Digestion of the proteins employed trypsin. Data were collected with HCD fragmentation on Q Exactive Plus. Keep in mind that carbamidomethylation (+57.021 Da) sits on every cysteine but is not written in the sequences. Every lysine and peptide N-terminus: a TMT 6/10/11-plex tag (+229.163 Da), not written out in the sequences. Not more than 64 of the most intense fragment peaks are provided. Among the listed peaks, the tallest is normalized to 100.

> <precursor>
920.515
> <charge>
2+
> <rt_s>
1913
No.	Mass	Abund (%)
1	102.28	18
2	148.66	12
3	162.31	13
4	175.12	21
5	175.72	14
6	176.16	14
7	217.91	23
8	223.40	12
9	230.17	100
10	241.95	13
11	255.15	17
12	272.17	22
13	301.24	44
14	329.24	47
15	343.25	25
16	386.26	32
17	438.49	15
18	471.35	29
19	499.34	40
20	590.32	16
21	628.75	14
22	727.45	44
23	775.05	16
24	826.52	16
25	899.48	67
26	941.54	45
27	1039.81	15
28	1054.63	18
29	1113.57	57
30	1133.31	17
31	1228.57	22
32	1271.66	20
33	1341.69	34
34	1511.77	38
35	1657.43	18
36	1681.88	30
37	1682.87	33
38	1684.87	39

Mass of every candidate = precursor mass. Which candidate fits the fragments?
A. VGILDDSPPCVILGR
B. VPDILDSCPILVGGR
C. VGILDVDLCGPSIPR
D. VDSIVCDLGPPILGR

Answer: C
Count the b and y ions that match: 8 for A, 3 for B, 14 for C and 3 for D.

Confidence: firm
Assigned peaks: y1 175.12, y2 272.17, y8 899.48, y10 1113.57, y12 1341.69, y14 1511.77, b1 329.24, b2 386.26, b3 499.34, b5 727.45, b6 826.52, b7 941.54, b8 1054.63, b10 1271.66, y2-NH3 255.15, a1 301.24, a3 471.35, tag ion 230.17